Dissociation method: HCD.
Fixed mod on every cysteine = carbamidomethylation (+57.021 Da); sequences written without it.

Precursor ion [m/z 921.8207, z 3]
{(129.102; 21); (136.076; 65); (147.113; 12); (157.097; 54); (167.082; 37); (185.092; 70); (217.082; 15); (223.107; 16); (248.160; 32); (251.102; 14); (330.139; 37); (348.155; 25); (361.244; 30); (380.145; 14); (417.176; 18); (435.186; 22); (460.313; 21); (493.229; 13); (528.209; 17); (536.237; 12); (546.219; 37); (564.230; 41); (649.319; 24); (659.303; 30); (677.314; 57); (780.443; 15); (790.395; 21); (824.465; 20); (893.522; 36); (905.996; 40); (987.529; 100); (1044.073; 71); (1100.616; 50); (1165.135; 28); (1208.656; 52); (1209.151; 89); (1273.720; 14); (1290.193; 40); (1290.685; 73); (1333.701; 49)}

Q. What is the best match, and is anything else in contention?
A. PSYSELIYYFRAPSMKELQVLTK
Chance of being right: 99%

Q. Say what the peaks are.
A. y1-H2O = 129.10 | immonium Y = 136.08 | y1 = 147.11 | a2 = 157.10 | b2-H2O = 167.08 | b2 = 185.09 | internal SE = 217.08 | internal SY-CO = 223.11 | y2 = 248.16 | internal SY = 251.10 | b3 = 348.16 | y3 = 361.24 | internal YSE = 380.15 | b4-H2O = 417.18 | b4 = 435.19 | y4 = 460.31 | internal YSEL = 493.23 | a5 = 536.24 | b5-H2O = 546.22 | b5 = 564.23 | a6 = 649.32 | b6-H2O = 659.30 | b6 = 677.31 | b7 = 790.40 | y14++ = 824.47 | y15++ = 906.00 | y16++ = 987.53 | y17++ = 1044.07 | y18++ = 1100.62 | y19++ = 1165.14 | y20++ = 1208.66 | y20++ isotope = 1209.15 | y11 = 1273.72 | y21++ = 1290.19 | y21++ isotope = 1290.69 | y22++ = 1333.70

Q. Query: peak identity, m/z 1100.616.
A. Ion: y18++. m/z: 1100.616. Corresponds to the last 18 residues (LIYYFRAPSMKELQVLTK), charge 2+.